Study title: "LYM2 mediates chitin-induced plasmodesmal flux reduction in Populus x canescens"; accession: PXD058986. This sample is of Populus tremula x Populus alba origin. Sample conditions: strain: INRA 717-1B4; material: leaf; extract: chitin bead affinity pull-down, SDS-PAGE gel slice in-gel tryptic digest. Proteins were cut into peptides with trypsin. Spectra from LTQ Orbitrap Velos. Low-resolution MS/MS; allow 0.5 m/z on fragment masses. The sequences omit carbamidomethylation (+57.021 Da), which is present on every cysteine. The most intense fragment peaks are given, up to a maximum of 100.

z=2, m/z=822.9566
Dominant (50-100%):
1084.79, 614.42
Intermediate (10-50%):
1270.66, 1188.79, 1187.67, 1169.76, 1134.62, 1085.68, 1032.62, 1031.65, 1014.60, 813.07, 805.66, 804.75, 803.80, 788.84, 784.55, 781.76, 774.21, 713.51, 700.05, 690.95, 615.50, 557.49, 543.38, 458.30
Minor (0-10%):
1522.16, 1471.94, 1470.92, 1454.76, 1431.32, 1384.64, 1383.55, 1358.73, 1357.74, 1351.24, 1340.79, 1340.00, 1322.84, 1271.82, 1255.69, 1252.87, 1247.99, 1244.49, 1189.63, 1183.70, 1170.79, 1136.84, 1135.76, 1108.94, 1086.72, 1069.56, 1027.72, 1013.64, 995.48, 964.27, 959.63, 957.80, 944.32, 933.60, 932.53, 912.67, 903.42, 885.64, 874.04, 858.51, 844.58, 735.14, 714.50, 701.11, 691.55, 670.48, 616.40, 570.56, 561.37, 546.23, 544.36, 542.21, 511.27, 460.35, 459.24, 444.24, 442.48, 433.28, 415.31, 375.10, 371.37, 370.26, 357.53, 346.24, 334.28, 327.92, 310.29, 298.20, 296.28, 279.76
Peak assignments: 458.30 -> y4; 557.49 -> y5 +V; 614.42 -> y6 +G; 713.51 -> y7 +V; 784.55 -> y8 +A; 912.67 -> y9 +Q; 1027.72 -> y10 +D; 1084.79 -> y11 +G; 1183.70 -> y12 +V; 1270.66 -> y13 +S; 700.05 -> y14++ +Q; 375.10 -> b3 +FVQ; 561.37 -> b5 +SV; 932.53 -> b9; 1031.65 -> b10 +V; 1187.67 -> b12 +GV; 1357.74 -> b14 +GL; 1470.92 -> b15 +I; 690.95 -> y14-H2O++; 444.24 -> b4-H2O; 543.38 -> b5-H2O; 1013.64 -> b10-H2O; 1014.60 -> b10-NH3; 1169.76 -> b12-H2O; 1340.79 -> b14-NH3; 459.24 -> y4 M+1; 615.50 -> y6 M+1; 714.50 -> y7 M+1; 1032.62 -> b10 M+1; 1085.68 -> y11 M+1; 1170.79 -> b12-H2O M+1; 1188.79 -> b12 M+1; 1271.82 -> y13 M+1; 1358.73 -> b14 M+1; 1471.94 -> b15 M+1
Call: FVQSVGDQAVGVGLIR (secure)
Modified residues: none; Elemental formula: C73H121N21O22; Calculated mass: 1643.8995 Da; Intensity explained: 62%; Bond coverage: 13 of 15; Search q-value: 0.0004; Precursor neutral mass: 1643.899 Da